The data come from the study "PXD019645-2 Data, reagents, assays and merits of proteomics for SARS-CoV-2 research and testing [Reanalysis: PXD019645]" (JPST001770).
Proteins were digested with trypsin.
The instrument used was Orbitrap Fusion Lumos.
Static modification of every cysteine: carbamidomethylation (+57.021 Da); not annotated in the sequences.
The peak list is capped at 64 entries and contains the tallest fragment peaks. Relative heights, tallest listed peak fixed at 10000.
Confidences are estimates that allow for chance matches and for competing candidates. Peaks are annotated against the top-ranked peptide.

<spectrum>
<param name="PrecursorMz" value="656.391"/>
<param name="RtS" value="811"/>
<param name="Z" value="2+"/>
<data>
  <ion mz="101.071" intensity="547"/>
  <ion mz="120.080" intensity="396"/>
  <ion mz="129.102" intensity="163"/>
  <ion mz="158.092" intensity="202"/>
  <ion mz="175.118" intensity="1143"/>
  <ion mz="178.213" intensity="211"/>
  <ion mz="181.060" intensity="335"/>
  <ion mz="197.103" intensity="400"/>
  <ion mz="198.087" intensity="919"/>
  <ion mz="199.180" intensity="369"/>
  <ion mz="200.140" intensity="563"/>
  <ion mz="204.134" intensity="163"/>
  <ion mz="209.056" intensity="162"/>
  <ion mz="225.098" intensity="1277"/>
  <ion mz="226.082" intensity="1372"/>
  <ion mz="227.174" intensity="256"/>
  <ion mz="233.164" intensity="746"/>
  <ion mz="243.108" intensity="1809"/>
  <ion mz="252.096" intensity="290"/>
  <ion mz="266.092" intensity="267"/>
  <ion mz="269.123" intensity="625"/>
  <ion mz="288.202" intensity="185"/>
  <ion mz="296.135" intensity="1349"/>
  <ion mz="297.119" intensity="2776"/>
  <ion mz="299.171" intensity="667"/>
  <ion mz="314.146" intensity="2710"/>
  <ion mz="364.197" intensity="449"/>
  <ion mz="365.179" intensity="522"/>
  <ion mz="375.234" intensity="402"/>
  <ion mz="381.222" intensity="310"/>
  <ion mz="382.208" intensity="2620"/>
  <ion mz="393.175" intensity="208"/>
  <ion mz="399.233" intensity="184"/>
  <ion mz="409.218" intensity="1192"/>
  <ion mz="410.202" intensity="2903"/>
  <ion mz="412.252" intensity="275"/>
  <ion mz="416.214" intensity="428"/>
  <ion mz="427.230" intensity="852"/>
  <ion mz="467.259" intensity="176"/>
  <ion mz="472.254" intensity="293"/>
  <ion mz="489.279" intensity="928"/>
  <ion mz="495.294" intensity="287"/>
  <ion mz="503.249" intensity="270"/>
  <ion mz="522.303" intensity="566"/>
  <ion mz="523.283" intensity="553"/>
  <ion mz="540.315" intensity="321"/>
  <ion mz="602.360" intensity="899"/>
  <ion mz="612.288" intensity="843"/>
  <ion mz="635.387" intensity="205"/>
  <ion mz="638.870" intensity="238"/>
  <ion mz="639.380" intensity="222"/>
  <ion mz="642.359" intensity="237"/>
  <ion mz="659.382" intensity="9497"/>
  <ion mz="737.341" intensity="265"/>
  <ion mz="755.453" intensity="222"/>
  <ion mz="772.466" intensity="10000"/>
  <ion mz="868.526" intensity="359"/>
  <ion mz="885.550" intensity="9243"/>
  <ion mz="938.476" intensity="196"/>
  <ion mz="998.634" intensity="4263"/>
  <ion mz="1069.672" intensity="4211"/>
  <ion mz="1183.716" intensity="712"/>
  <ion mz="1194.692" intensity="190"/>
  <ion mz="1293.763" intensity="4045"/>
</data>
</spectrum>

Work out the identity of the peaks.
m/z 175.118: y1 +R
m/z 288.202: y2 +I
m/z 375.234: y3 +S
m/z 489.279: y4 +N
m/z 602.360: y5 +L
m/z 659.382: y6 +G
m/z 772.466: y7 +L
m/z 885.550: y8 +L
m/z 998.634: y9 +L
m/z 1069.672: y10 +A
m/z 1183.716: y11 +N
m/z 243.108: b2 +QN
m/z 314.146: b3 +A
m/z 427.230: b4 +L
m/z 540.315: b5 +L
m/z 158.092: y1-17
m/z 472.254: y4-17
m/z 642.359: y6-17
m/z 868.526: y8-17
m/z 225.098: b2-18
m/z 226.082: b2-17
m/z 296.135: b3-18
m/z 297.119: b3-17
m/z 409.218: b4-18
m/z 410.202: b4-17
m/z 522.303: b5-18
m/z 523.283: b5-17
m/z 635.387: b6-18
m/z 101.071: a1
m/z 399.233: a4
m/z 199.180: LL-28 internal
m/z 227.174: LL internal
m/z 299.171: NAL internal
m/z 412.252: NALL internal

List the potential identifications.
QNALLLGLNSIR
Probability correct: 99%
Other possibilities: none in contention

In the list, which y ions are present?
y1, y2, y3, y4, y5, y6, y7, y8, y9, y10 and y11.

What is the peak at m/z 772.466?
At m/z 772.466 the ion is y7, which denotes the last 7 residues (LGLNSIR), charge 1+.